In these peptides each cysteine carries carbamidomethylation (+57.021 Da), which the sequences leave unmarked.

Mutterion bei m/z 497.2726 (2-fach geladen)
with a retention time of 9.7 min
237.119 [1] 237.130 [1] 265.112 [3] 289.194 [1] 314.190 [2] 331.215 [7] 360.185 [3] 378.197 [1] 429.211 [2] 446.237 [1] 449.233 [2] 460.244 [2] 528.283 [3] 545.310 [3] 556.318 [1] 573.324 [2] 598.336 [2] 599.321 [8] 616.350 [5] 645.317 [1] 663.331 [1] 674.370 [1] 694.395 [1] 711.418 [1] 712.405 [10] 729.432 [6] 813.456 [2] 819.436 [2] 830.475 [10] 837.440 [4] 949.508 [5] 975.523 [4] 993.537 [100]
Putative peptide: YTLAVDRR
Confidence: 99%
Mods: none
Chemical formula: C43H72N14O13
Calculated mass: 992.5403 Da
Precursor mass error: -9.7 ppm
Matched intensity: 89%
Bonds covered: 7 of 7
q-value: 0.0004
Residues whose order the peaks leave open: none
Ion assignments: 237.119 a2, 265.112 b2, 314.190 y2-NH3, 331.215 y2, 360.185 b3-H2O, 378.197 b3, 429.211 y3-NH3, 446.237 y3, 449.233 b4, 528.283 y4-NH3, 545.310 y4, 598.336 y5-H2O, 599.321 y5-NH3, 616.350 y5, 645.317 b6-H2O, 663.331 b6, 711.418 y6-H2O, 712.405 y6-NH3, 729.432 y6, 813.456 y7-NH3, 819.436 b7, 830.475 y7, 993.537 p

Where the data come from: Digestion was done with trypsin.